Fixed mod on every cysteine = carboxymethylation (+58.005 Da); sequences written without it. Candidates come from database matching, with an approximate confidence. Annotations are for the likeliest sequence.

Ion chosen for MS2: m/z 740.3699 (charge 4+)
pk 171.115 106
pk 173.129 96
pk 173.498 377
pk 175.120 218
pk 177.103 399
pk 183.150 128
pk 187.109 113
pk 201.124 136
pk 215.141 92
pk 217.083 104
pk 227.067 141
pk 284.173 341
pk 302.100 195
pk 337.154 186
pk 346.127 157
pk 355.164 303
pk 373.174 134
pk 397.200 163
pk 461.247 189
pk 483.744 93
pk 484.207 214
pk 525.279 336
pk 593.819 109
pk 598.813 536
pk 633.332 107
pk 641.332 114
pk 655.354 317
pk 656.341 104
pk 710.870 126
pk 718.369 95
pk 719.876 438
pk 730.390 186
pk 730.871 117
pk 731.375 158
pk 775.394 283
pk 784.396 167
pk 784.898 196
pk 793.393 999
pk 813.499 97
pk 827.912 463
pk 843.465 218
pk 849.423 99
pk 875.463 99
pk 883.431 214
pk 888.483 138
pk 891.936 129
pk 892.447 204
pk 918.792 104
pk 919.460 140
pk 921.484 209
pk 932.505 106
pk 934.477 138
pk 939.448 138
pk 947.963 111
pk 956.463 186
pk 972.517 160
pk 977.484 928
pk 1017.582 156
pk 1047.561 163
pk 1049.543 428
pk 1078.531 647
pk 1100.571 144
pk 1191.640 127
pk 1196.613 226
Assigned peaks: 175.120 (y1 +R) | 793.393 (y7) | 397.200 (y7²⁺) | 921.484 (y8 +K) | 461.247 (y8²⁺) | 1049.543 (y10 +GA) | 525.279 (y10²⁺) | 1196.613 (y11 +F) | 598.813 (y11²⁺) | 655.354 (y12²⁺ +L) | 719.876 (y13²⁺ +E) | 784.396 (y14²⁺ +E) | 827.912 (y15²⁺ +S) | 891.936 (y16²⁺ +Q) | 956.463 (y17²⁺ +E) | 918.792 (y24³⁺) | 934.477 (b8) | 1047.561 (b9 +L) | 710.870 (y13-H2O²⁺) | 775.394 (y14-H2O²⁺) | 883.431 (y16-NH3²⁺) | 947.963 (y17-NH3²⁺) | 177.103 (a2) | 173.129 (int(SL-CO)) | 201.124 (int(SL)) | 215.141 (int(LT)) | 217.083 (int(SE)) | 346.127 (int(SEE)) | 355.164 (int(KED-H2O)) | 373.174 (int(KED)) | 784.898 (y14²⁺ M+1)
Possible sequences:
#1 GFPIKEDFLEQSEELFGAKP[+15.9949]M[+15.9949]SLTGR, 70%
#2 something else, 30%
Measured neutral mass: 2957.450 Da

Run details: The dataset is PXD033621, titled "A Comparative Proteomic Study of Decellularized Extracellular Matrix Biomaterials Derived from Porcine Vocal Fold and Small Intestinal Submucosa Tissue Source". Material from Sus scrofa was analysed. Conditions of this sample: material: small intestinal submucosa; treatment: decellularized (commercial). The proteins were cleaved with trypsin. Acquired on Orbitrap Fusion.